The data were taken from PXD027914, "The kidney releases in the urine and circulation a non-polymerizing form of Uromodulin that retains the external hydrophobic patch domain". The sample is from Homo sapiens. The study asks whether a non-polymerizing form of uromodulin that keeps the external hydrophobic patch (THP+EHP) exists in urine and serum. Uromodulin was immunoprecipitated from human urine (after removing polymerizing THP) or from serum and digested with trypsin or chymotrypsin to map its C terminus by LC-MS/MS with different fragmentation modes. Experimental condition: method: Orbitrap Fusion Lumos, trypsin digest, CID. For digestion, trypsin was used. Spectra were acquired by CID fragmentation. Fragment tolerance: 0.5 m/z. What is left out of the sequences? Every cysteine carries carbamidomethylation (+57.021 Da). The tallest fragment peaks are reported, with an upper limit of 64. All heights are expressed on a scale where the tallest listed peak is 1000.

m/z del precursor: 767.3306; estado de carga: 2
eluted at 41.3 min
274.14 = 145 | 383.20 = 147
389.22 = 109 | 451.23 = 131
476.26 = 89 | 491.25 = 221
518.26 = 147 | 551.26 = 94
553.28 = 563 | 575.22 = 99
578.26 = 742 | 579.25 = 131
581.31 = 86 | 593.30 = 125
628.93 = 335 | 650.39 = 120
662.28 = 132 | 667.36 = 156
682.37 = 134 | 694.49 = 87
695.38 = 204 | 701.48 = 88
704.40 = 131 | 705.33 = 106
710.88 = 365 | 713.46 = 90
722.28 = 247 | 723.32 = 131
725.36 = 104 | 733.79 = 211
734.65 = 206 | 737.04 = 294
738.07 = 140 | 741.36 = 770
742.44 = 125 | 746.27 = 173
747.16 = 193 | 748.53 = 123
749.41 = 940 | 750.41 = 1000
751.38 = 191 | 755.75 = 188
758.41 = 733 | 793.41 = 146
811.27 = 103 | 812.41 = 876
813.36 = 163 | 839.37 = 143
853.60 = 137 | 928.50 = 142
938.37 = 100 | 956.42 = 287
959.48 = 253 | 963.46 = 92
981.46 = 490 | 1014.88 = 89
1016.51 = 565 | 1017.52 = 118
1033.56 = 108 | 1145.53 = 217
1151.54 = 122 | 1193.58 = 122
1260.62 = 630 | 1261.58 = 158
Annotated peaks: y4+ = 491.25 | y5+ +S = 578.26 | y6+ +Y = 741.36 | y7+ +A = 812.41 | y8+ +F = 959.48 | y9+ +G = 1016.51 | y10+ +E = 1145.53 | y11+ +D = 1260.62 | y12++ +C = 710.88 | b2+ +LC = 274.14 | b3+ +D = 389.22 | b4+ +E = 518.26 | b5+ +G = 575.22 | b6+ +F = 722.28 | b7+ +A = 793.41 | b8+ +Y = 956.42 | b8-H2O+ = 938.37 | prec-H2O++ = 758.41 | y5+ iso1 = 579.25 | y6+ iso1 = 742.44 | y7+ iso1 = 813.36 | y9+ iso1 = 1017.52 | y11+ iso1 = 1261.58
Putative peptide: LCDEGFAYSSQEK [confident, 99%]
Elemental formula: C65H96N16O25S
Theoretical neutral mass: 1532.6453 Da
Precursor error: +0.9 ppm
Matched intensity: 47%
Cleavages seen: 9 of 12
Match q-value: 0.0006
Source protein: Growth arrest-specific protein 6 (GAS6, Q14393)
Measured neutral mass: 1532.647 Da
Stretches of unproven order: S10-K13